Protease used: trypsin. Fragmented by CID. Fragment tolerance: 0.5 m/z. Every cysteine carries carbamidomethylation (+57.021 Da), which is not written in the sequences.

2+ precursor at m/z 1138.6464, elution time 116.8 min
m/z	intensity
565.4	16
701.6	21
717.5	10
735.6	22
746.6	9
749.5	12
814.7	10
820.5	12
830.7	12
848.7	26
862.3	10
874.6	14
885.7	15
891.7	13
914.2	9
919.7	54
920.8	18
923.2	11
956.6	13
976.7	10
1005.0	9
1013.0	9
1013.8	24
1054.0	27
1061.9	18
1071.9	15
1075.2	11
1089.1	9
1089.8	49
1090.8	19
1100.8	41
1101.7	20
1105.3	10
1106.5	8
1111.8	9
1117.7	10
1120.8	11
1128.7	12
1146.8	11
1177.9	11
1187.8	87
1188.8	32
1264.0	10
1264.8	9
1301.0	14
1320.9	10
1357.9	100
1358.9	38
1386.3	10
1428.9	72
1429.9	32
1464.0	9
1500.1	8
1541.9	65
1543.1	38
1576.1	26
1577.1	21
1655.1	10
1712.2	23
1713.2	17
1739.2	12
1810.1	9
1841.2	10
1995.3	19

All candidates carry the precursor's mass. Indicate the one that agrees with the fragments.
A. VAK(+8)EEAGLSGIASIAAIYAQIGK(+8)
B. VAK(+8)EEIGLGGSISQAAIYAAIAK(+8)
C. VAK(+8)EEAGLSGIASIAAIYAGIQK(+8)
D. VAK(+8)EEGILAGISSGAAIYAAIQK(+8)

D, which is VAK(+8)EEGILAGISSGAAIYAAIQK(+8). In terms of matched b and y ions, the counts are 10 for A, 11 for B, 9 for C and 28 for D.

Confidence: 99%
Annotated peaks: 701.6 y6; 814.7 y7; 885.7 y8; 956.6 y9; 1013.8 y10; 1100.8 y11; 1187.8 y12; 1301.0 y13; 1357.9 y14; 1428.9 y15; 1541.9 y16; 1655.1 y17; 1712.2 y18; 1841.2 y19; 1054.0 y21²⁺; 565.4 b5; 735.6 b7; 848.7 b8; 919.7 b9; 976.7 b10; 1089.8 b11; 1264.0 b13; 1320.9 b14; 1576.1 b17; 1739.2 b18; 1810.1 b19; 717.5 b7-H2O; 830.7 b8-H2O; 891.7 a9; 920.8 b9+i; 1090.8 b11+i; 1101.7 y11+i; 1188.8 y12+i; 1264.8 b13+i; 1358.9 y14+i; 1429.9 y15+i; 1543.1 y16+i; 1577.1 b17+i; 1713.2 y18+i